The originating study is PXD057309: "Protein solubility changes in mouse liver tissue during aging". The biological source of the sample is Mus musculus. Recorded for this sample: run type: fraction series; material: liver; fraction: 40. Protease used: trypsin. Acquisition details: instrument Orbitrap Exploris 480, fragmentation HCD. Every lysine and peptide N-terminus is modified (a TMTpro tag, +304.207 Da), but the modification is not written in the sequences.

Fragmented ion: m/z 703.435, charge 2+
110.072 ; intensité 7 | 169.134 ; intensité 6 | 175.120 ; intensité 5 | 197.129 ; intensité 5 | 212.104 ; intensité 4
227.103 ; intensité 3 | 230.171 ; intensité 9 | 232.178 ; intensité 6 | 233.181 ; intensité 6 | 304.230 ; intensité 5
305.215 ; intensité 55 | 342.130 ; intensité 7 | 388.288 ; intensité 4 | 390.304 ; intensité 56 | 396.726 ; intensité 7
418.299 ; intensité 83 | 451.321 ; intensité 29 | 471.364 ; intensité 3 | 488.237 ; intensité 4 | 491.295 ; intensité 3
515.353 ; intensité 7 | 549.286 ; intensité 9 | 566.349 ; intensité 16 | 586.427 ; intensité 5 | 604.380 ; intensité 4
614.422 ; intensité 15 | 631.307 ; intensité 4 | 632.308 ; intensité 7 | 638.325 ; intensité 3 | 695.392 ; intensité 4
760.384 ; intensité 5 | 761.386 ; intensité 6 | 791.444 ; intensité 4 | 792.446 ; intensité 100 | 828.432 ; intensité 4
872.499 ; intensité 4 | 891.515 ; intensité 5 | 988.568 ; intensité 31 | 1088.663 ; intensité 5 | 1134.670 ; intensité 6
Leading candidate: IPVPEDK
Posterior probability: 99%
Elemental formula: C52[13C]14H110N10[15N]4O18; Matched intensity: 79%; Cleavages seen: 6 of 6; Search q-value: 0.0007; Protein match: ATP synthase peripheral stalk subunit d, mitochondrial (Atp5pd, Q9DCX2); Residues: 79-85; Precursor neutral mass: 1404.855 Da; Stretches of unproven order: none
Annotation:
internal PV-28: 169.13
internal PV: 197.13
internal PE: 227.10
cleaved tag: 305.22
internal PED: 342.13
a1: 390.30
y4^2+: 396.73
b1: 418.30
y1: 451.32
b2: 515.35
y2: 566.35
a3: 586.43
b3: 614.42
y3: 695.39
y4: 792.45
y5: 891.52
y6: 988.57